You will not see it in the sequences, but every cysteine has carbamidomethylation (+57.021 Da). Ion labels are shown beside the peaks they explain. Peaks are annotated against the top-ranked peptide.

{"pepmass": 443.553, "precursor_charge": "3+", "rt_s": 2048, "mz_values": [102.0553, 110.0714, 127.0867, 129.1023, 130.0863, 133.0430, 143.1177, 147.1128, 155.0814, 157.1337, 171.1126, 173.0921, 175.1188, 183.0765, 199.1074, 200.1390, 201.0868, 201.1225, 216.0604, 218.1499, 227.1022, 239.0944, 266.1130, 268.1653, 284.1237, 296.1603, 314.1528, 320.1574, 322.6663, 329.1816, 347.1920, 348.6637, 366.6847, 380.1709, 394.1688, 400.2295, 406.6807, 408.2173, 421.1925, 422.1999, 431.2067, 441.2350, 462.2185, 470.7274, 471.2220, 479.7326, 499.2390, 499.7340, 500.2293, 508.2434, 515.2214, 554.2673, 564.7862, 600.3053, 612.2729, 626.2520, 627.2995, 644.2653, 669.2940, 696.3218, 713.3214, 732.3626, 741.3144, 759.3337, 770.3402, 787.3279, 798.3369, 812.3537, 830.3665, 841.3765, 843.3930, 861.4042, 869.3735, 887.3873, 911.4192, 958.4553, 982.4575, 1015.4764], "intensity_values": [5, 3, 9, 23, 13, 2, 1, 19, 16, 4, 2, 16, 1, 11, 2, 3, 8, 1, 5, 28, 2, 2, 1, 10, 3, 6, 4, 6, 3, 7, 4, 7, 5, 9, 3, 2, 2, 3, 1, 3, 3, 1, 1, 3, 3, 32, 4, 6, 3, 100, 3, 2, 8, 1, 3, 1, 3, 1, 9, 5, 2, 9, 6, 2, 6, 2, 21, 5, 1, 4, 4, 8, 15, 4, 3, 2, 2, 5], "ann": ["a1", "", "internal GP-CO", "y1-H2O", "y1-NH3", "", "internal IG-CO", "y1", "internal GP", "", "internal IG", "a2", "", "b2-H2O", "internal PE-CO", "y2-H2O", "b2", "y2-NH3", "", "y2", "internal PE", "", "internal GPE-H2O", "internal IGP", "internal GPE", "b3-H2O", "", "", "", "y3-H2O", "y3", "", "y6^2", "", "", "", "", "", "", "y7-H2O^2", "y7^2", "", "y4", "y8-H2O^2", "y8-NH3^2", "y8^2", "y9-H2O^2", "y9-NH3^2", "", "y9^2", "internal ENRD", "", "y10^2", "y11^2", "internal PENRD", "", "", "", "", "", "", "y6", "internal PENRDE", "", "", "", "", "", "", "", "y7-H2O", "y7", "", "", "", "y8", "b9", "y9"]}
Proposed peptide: EAIGPENRDEAK
Estimated confidence: near certain, 99%
Calculated mass: 1327.6368 Da | Intensity explained: 73% | Cleavages seen: 10 of 11 | Observed mass: 1327.637 Da | Order taken from the database: N7-R8

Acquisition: Conditions of this sample: organism: microbial mat metagenome (Epsilon- and Gammaproteobacteria); material: filamentous microbial biofilm; setting: shallow-water marine gas vent, about 3 m depth; extract: total protein, Laemmli buffer and urea, in-gel trypsin digest; method: label-free nanoLC-MS/MS, C18, Q Exactive HF, data-dependent acquisition. For digestion, trypsin was used.